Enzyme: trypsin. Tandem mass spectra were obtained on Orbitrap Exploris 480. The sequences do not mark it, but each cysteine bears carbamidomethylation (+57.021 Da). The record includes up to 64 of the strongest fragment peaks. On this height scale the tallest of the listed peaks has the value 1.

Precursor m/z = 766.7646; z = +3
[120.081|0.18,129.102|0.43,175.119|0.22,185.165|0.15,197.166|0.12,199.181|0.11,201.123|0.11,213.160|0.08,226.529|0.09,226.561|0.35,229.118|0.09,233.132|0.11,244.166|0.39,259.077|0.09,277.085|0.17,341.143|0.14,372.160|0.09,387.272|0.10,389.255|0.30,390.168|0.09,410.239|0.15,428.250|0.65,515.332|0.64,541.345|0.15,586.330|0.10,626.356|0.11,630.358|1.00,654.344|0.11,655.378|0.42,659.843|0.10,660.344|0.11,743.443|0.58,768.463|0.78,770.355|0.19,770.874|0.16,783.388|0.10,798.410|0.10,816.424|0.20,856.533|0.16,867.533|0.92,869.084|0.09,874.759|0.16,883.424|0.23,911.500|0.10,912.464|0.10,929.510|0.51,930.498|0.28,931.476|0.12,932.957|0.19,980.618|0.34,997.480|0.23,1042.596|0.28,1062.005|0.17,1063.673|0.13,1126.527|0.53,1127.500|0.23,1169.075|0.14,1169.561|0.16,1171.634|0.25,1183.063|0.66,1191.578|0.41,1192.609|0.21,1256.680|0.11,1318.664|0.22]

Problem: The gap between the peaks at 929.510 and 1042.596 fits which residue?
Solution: Taking the difference yields 113.086, in agreement with leucine or isoleucine (L/I), residue mass 113.084.

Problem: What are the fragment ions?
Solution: {"y2 +PK": 244.17, "y4 +PS": 428.25, "y6 +NL": 655.38, "y7 +I": 768.46, "y8 +V": 867.53, "y9 +I": 980.62, "y11 +EM(+15.99)": 1256.68, "b3 +KFL": 389.26, "b8": 816.42, "b9 +L": 929.51, "b10 +L": 1042.60, "b11 +E": 1171.63, "b11++": 586.33, "b12 +M(+15.99)": 1318.66, "b12++": 659.84, "y1-H2O": 129.10, "y4-H2O": 410.24, "b8-H2O": 798.41, "b9-H2O": 911.50, "internal LEM(+15.99)-H2O": 372.16, "internal LEM(+15.99)": 390.17, "imm F": 120.08, "b12++ iso1": 660.34}

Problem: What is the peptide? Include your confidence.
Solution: KFLPAGDSLLEM(+15.99)IVINLPSPK, probability 99%

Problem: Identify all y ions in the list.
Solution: y2, y4, y6, y7, y8, y9 and y11.

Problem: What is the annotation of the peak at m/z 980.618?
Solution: Ion y9 is the peak at m/z 980.618: the last 9 residues (IVINLPSPK), charge 1+.

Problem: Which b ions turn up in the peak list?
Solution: b3, b8, b9, b10, b11 and b12.

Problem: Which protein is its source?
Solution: Elongation factor 2 (DAEQUDRAFT_15635, A0A165UIW9, Daedalea quercina), residues 326 to 346 (other genes whose proteins hold it: 1).